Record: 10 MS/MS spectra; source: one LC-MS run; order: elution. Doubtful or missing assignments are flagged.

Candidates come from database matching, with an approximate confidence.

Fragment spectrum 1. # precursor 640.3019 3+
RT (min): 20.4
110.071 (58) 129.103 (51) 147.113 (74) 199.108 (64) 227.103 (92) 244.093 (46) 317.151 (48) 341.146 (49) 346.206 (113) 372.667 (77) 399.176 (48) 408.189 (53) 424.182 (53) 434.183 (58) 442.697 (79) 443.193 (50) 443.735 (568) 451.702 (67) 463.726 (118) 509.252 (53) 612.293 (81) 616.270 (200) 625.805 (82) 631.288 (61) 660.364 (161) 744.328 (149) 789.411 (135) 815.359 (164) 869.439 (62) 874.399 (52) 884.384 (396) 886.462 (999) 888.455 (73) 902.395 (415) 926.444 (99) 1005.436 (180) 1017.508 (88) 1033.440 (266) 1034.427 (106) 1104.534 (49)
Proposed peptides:
#1 ERNTDQASMPENTVAQK (99%)
Intensity explained: 85% | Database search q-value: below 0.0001 | Observed mass: 1917.884 Da
Peak assignments:
m/z 129.103: y1-H2O
m/z 147.113: y1
m/z 199.108: int(PE-CO)
m/z 227.103: int(PE)
m/z 244.093: int(DQ)
m/z 341.146: int(PEN)
m/z 346.206: y3
m/z 372.667: b6++
m/z 399.176: b7-H2O++
m/z 408.189: b7++
m/z 442.697: b8-H2O++
m/z 443.193: b8-NH3++
m/z 443.735: y8++
m/z 451.702: b8++
m/z 509.252: y9++
m/z 616.270: b5
m/z 660.364: y6
m/z 744.328: b6
m/z 789.411: y7
m/z 815.359: b7
m/z 869.439: y8-NH3
m/z 874.399: a8
m/z 884.384: b8-H2O
m/z 886.462: y8
m/z 902.395: b8
m/z 1005.436: a9
m/z 1017.508: y9
m/z 1033.440: b9
m/z 1104.534: y10

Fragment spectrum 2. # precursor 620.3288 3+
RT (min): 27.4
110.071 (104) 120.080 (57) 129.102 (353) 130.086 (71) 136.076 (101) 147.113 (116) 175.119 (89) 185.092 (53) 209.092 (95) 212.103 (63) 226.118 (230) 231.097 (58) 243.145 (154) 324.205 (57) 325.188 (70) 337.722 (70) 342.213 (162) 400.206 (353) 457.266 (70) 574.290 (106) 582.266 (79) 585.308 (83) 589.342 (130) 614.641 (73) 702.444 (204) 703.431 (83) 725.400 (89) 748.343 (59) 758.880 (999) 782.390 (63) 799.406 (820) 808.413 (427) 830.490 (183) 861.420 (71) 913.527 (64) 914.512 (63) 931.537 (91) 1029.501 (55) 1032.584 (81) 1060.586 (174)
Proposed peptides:
#1 YVRGLLQTEPQNNQAK (90%)
Intensity explained: 47% | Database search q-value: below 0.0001 | Observed mass: 1857.965 Da
Peak assignments:
m/z 129.102: y1-H2O
m/z 130.086: y1-NH3
m/z 136.076: imm(Y)
m/z 147.113: y1
m/z 400.206: y7++
m/z 457.266: b8-H2O++
m/z 574.290: y5
m/z 582.266: int(PQNNQ)
m/z 589.342: b5
m/z 782.390: y7-NH3
m/z 799.406: y7
m/z 830.490: b7
m/z 913.527: b8-H2O
m/z 914.512: b8-NH3
m/z 931.537: b8
m/z 1029.501: y9
m/z 1032.584: a9
m/z 1060.586: b9

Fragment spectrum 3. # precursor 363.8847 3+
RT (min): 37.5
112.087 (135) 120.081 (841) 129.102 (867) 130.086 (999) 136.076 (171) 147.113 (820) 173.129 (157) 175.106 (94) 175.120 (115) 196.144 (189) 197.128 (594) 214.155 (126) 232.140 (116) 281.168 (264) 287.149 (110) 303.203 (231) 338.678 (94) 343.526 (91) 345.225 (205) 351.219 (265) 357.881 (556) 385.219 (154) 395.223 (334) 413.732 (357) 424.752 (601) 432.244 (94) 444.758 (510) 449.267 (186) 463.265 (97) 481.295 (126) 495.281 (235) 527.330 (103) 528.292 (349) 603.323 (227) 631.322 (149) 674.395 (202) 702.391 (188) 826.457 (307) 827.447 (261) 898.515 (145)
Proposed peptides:
#1 QLFRIEGVK (99%)
Intensity explained: 62% | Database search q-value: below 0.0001 | Observed mass: 1088.632 Da
Peak assignments:
m/z 112.087: imm(R-NH3)
m/z 120.081: imm(F)
m/z 129.102: y1-H2O
m/z 130.086: y1-NH3
m/z 147.113: y1
m/z 214.155: a2
m/z 303.203: y3
m/z 351.219: y6++
m/z 357.881: precursor-H2O+++
m/z 385.219: b6-H2O++
m/z 413.732: b7-H2O++
m/z 424.752: y7++
m/z 432.244: y4
m/z 463.265: b8-H2O++
m/z 481.295: y8++
m/z 528.292: b4-NH3
m/z 826.457: b7-H2O
m/z 827.447: b7-NH3

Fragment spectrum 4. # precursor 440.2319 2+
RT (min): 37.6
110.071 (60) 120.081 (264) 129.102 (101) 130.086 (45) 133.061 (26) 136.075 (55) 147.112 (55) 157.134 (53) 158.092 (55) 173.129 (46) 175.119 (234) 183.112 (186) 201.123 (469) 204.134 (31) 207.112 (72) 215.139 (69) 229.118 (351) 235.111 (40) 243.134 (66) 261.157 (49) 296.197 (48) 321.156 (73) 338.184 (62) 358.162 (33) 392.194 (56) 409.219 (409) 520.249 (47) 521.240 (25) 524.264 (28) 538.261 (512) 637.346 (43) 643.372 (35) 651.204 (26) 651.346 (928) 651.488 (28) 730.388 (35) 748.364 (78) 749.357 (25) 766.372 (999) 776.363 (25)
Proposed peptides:
#1 LDLEAYR (99%)
Intensity explained: 77% | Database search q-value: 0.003 | Protein match: Telomeric repeat-binding factor 2-interacting protein 1 (Terf2ip, Q91VL8) | Observed mass: 878.449 Da
Peak assignments:
m/z 136.075: imm(Y)
m/z 158.092: y1-NH3
m/z 175.119: y1
m/z 201.123: a2
m/z 215.139: int(LE-CO)
m/z 229.118: b2
m/z 243.134: int(LE)
m/z 321.156: y2-NH3
m/z 338.184: y2
m/z 358.162: int(DLE)
m/z 392.194: y3-NH3
m/z 409.219: y3
m/z 520.249: y4-H2O
m/z 538.261: y4
m/z 651.346: y5
m/z 748.364: y6-H2O
m/z 766.372: y6

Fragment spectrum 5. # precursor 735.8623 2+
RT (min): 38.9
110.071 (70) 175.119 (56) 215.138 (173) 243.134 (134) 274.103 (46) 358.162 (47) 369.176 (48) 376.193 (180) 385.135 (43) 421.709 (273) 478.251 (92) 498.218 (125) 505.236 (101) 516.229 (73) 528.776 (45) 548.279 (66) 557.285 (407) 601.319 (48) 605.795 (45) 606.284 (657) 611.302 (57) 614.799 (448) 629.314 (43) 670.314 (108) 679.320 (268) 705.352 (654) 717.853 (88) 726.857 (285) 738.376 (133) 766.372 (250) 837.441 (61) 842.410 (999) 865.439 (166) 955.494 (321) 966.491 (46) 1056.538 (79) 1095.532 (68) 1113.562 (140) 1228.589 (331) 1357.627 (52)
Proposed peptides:
#1 RFRFNSESAGSGR (60%)
Observed mass: 1469.710 Da
Peak assignments:
m/z 175.119: y1
m/z 376.193: y4
m/z 548.279: b9++
m/z 611.302: b11-H2O++
m/z 726.857: precursor-H2O++
m/z 1095.532: b9

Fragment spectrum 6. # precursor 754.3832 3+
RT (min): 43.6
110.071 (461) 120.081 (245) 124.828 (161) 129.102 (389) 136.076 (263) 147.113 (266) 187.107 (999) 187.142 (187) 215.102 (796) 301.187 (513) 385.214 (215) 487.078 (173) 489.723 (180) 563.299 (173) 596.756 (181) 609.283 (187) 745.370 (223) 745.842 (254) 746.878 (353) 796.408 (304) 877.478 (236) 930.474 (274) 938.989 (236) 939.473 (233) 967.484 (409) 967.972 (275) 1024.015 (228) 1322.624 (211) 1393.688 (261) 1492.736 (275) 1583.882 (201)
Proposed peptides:
#1 DVLGPSTVVANSDEPQHLTPGK (99%)
Intensity explained: 69% | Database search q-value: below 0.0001 | Protein match: Oxysterol-binding protein-related protein 8 (Osbpl8, B9EJ86) | Observed mass: 2260.128 Da
Peak assignments:
m/z 110.071: imm(H)
m/z 129.102: y1-H2O
m/z 147.113: y1
m/z 187.107: a2
m/z 215.102: b2
m/z 301.187: y3
m/z 385.214: b4
m/z 746.878: y14++
m/z 796.408: y15++
m/z 877.478: y8
m/z 930.474: b18++
m/z 938.989: y18++
m/z 967.484: y19++
m/z 1024.015: y20++
m/z 1322.624: y12
m/z 1393.688: y13
m/z 1492.736: y14

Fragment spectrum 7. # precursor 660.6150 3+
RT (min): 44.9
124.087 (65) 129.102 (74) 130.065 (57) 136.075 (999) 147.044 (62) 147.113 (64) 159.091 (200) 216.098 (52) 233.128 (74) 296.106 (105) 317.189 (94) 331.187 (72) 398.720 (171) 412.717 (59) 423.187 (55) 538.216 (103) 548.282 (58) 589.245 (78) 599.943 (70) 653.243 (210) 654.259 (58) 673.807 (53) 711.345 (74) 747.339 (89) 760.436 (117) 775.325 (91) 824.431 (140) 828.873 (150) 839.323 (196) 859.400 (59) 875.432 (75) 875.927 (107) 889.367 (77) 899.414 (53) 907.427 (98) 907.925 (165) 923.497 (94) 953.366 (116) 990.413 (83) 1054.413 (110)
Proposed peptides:
#1 C[Carbamidomethyl]YYFSEEPRDWNTGR (60%)
Observed mass: 1978.823 Da
Peak assignments:
m/z 136.075: imm(Y)
m/z 159.091: imm(W)
m/z 296.106: a2
m/z 673.807: y11++
m/z 747.339: y12++
m/z 828.873: y13++
Likely co-fragmented peptide: YPIEHGIITNWDDM[Oxidation]EK/3 at m/z 659.64, with y1 147.113, y4 538.216, y5 653.243, y6 839.323, b8 923.497, y7 953.366, y8 1054.413

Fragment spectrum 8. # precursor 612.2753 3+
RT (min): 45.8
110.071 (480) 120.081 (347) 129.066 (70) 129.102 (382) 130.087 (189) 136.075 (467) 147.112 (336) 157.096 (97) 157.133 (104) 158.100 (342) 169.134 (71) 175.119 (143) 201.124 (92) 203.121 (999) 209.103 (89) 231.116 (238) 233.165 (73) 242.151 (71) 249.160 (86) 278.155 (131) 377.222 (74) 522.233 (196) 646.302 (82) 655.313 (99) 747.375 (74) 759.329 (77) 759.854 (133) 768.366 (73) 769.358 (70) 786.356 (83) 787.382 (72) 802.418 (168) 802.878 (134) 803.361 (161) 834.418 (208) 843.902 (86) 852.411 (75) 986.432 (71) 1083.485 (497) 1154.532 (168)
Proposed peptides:
#1 MVSPEHAPAEMYDVMK (99%)
Intensity explained: 60% | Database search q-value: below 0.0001 | Protein match: Mast/stem cell growth factor receptor Kit (Kit, P05532) | Observed mass: 1833.804 Da
Peak assignments:
m/z 110.071: imm(H)
m/z 129.102: y1-H2O
m/z 130.087: y1-NH3
m/z 136.075: imm(Y)
m/z 147.112: y1
m/z 203.121: a2
m/z 209.103: int(HA)
m/z 231.116: b2
m/z 278.155: y2
m/z 377.222: y3
m/z 646.302: y11++
m/z 655.313: y5
m/z 759.329: y13++
m/z 786.356: y6
m/z 986.432: y8
m/z 1083.485: y9
m/z 1154.532: y10

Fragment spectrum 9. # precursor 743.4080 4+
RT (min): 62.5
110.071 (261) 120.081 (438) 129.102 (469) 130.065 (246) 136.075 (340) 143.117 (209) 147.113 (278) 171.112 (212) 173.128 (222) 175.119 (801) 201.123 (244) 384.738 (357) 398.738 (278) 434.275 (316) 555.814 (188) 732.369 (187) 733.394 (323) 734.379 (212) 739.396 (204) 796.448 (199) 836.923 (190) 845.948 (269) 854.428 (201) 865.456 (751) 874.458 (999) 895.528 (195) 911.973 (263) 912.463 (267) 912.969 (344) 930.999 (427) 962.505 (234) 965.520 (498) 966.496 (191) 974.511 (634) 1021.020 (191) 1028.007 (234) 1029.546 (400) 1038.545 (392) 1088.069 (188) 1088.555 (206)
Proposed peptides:
#1 RDKPVTVVQSIGTEVIGTLRPDYRDR (90%)
Intensity explained: 57% | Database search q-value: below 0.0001 | Observed mass: 2969.603 Da
Peak assignments:
m/z 136.075: imm(Y)
m/z 143.117: int(IG-CO)
m/z 171.112: int(IG)
m/z 173.128: int(VT-CO)
m/z 175.119: y1
m/z 201.123: int(VT)
m/z 398.738: b7++
m/z 555.814: b10++
m/z 796.448: b15-H2O++
m/z 845.948: y14++
m/z 865.456: y15-H2O++
m/z 874.458: y15++
m/z 895.528: b8
m/z 930.999: y16++
m/z 965.520: y17-H2O++
m/z 974.511: y17++
m/z 1029.546: y18-H2O++
m/z 1038.545: y18++
m/z 1088.069: y19++

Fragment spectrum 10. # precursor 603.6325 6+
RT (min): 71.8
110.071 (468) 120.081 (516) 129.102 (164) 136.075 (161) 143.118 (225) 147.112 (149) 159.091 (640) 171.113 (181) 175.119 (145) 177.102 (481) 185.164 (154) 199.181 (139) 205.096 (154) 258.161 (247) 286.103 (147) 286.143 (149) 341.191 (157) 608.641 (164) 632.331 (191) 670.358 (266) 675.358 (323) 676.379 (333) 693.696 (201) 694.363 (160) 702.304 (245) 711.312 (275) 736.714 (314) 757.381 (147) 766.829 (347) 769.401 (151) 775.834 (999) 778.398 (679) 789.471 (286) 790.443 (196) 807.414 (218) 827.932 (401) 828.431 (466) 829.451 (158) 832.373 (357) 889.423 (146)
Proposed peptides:
#1 EQHQFHRDVEDEILWVTERLPMASSLEHGK (90%)
Intensity explained: 56% | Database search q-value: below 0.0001 | Protein match: Spectrin beta chain (Sptbn2, Q68FG2) | Observed mass: 3615.751 Da
Peak assignments:
m/z 110.071: imm(H)
m/z 120.081: imm(F)
m/z 129.102: y1-H2O
m/z 147.112: y1
m/z 159.091: imm(W)
m/z 341.191: y3
m/z 670.358: y6
m/z 702.304: b11-H2O++
m/z 711.312: b11++
m/z 757.381: y7
m/z 766.829: b12-H2O++
m/z 775.834: b12++
m/z 778.398: y14++
m/z 827.932: y15++
m/z 828.431: y15++ iso1
m/z 832.373: b13++

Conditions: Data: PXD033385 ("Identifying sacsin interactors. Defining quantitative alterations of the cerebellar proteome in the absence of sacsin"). Species in the dataset: Homo sapiens and Mus musculus. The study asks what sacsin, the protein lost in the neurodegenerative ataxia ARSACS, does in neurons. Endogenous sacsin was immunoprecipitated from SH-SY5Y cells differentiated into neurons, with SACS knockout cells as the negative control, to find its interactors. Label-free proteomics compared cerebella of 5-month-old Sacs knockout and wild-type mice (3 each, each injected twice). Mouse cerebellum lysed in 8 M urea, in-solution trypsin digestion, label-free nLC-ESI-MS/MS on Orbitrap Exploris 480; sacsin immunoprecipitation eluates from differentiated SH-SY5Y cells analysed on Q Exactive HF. Conditions of this sample: strain: C57BL/6; material: cerebellum; genotype: wild type; extract: whole tissue lysate (8 M urea); method: Orbitrap Exploris 480. The proteins were cleaved with trypsin. Fragmentation was carried out by HCD.